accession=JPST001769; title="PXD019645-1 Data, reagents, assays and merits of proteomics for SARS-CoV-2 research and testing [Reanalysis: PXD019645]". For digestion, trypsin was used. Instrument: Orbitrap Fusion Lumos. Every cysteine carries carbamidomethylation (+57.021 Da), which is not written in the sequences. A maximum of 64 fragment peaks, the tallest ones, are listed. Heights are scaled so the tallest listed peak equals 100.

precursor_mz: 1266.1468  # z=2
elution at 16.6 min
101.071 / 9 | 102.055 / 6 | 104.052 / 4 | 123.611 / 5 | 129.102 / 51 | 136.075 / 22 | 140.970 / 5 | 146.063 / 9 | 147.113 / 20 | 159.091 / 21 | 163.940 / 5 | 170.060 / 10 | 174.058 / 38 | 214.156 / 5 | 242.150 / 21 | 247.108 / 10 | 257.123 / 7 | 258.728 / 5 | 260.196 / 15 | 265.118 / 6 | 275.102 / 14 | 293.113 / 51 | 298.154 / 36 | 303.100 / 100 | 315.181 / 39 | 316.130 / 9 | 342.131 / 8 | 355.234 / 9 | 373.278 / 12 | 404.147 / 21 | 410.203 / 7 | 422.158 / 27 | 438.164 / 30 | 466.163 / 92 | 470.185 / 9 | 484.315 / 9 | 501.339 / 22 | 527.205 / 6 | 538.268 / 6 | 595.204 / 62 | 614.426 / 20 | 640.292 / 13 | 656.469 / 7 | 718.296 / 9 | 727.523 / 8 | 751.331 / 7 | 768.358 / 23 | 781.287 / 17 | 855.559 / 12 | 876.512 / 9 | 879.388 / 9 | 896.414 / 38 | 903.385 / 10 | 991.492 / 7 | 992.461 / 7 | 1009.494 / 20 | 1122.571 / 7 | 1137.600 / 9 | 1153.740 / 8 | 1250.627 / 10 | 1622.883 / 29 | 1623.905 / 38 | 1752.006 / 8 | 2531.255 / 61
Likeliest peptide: [Acetyl]-MEYEWKPDEQGLQQILQLLK - near certain, 99%
Modifications: acetylation on the N-terminus; Molecular formula: C115H179N27O35S; Precursor error: +0.5 ppm; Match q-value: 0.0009; Observed mass: 2530.279 Da; Order taken from the database: P7-Q10, L12-Q13, Q14-I15
Assignments:
imm(Q): 101.071
imm(E): 102.055
imm(M): 104.052
y1-H2O: 129.102
imm(Y): 136.075
a1: 146.063
y1: 147.113
imm(W): 159.091
b1: 174.058
int. LQ-CO: 214.156
int. LQ: 242.150
int. QQ: 257.123
y2: 260.196
int. EY-CO: 265.118
a2: 275.102
int. EY: 293.113
b2: 303.100
int. WK: 315.181
int. EW: 316.130
int. PDE: 342.131
int. QIL: 355.234
y3: 373.278
int. EYE-H2O: 404.147
int. EYE: 422.158
a3: 438.164
b3: 466.163
int. PDEQ: 470.185
y4-NH3: 484.315
y4: 501.339
int. PDEQG: 527.205
b4: 595.204
y5: 614.426
int. PDEQGL: 640.292
b11²⁺: 718.296
b5: 781.287
y7: 855.559
y10: 1153.740
y14: 1622.883